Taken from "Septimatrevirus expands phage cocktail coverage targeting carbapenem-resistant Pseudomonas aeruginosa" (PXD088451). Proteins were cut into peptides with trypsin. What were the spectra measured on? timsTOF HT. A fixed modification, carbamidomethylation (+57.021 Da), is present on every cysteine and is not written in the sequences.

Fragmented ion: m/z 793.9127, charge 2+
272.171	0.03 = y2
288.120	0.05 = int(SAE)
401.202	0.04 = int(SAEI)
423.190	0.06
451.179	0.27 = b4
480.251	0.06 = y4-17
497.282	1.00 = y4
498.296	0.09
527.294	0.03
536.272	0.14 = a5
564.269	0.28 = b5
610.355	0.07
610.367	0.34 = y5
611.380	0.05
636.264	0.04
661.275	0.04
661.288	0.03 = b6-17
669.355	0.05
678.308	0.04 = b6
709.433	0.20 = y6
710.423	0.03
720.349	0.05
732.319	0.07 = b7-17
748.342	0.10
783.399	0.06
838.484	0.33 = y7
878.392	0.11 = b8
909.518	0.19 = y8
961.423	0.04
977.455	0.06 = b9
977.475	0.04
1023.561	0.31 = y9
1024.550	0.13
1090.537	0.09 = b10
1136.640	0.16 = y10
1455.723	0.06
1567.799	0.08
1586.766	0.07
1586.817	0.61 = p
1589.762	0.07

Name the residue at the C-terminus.
Arginine (R).

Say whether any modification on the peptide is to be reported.
Negative.

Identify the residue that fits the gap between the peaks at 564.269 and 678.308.
The gap equals 114.039 and corresponds to asparagine (N), which has a residue mass of 114.043.

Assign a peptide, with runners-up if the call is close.
YSAEINAEVIPQPR (confidence 0.99)

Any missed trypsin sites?
None present.

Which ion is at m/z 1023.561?
The peak at m/z 1023.561 is assigned to y9, which represents the last 9 residues (NAEVIPQPR), charge 1+.

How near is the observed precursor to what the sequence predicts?
Error in ppm: +0.5 (calculated m/z 793.9123).